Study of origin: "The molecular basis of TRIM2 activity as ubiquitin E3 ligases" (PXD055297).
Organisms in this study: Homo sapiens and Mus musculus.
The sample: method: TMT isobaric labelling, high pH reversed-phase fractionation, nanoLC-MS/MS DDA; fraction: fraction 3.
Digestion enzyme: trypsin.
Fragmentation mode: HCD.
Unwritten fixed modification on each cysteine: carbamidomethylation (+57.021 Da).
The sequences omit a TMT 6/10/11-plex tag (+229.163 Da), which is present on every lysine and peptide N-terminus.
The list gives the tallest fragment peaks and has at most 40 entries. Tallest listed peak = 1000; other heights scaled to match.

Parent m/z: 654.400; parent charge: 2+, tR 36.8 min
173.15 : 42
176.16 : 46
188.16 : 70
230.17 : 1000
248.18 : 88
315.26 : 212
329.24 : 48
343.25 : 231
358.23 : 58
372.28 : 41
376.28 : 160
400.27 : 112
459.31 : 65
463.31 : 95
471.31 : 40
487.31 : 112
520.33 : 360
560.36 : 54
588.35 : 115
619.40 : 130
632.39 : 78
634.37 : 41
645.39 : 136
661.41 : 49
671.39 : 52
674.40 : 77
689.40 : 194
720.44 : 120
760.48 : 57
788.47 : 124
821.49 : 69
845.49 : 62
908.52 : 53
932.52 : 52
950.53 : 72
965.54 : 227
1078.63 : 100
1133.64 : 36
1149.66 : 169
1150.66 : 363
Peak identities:
y1 +K	376.28
y2 +S	463.31
y3 +G	520.33
y4 +V	619.40
y5 +T	720.44
y6 +T	821.49
y7 +S	908.52
y8 +G	965.54
b1 +L	343.25
b2 +G	400.27
b3 +S	487.31
b4 +T	588.35
b5 +T	689.40
b6 +V	788.47
b7 +G	845.49
b8 +S	932.52
b5-H2O	671.39
a1	315.26
a2	372.28
a3	459.31
a4	560.36
a5	661.41
a6	760.48
intact tag	230.17
What it could be:
1) LGSTTVGSK (0.99)
Theoretical neutral mass: 1306.7862 Da; Bonds covered: 8 of 8; Measured neutral mass: 1306.785 Da; Residues the ladder does not order: none